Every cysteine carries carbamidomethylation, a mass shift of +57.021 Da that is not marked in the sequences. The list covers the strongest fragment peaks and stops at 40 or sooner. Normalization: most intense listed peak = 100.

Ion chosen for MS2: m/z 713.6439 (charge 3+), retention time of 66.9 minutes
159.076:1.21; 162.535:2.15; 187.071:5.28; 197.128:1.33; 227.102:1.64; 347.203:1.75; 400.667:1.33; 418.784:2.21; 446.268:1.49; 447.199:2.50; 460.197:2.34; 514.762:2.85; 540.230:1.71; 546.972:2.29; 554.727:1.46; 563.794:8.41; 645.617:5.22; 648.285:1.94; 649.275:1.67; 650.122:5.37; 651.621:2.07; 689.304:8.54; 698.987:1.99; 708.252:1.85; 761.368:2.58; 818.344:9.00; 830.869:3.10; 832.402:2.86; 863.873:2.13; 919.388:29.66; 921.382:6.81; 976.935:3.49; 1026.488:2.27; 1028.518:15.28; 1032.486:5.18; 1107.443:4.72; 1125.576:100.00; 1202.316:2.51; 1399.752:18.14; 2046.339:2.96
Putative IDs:
  ADPEHDHTGFLTEY[+79.9663]VATR, 90%
Modified residues: phosphorylation on Y14
Calculated monoisotopic mass: 2137.9106 Da
Mass error: -0.3 ppm
Bond coverage: 8 of 17
Measured neutral mass: 2137.910 Da
Order taken from the database: A1-D2, P3-E4, H5-F10, A16-R18
Peak identities: 347.20 = y3; 446.27 = y4; 689.30 = y5; 818.34 = y6; 919.39 = y7; 460.20 = y7++; 1032.49 = y8; 863.87 = y14++; 976.94 = y16++; 651.62 = y16+++; 187.07 = b2; 1107.44 = b10; 400.67 = y6-H2O++; 159.08 = a2

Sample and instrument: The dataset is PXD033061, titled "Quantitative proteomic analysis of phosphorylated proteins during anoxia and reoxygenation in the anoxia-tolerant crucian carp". Species of origin: Carassius carassius. Brain tissue lysed, acetone-precipitated, reduced, alkylated and trypsin-digested; phosphopeptides enriched on TiO2; nano-LC C18 50 cm, 180 min gradient; Q Exactive data-dependent top-10 HCD, label-free quantitation. Experimental condition: material: brain; extract: phosphopeptides (TiO2 enrichment). Digestion enzyme: trypsin. Acquisition instrument: Q Exactive.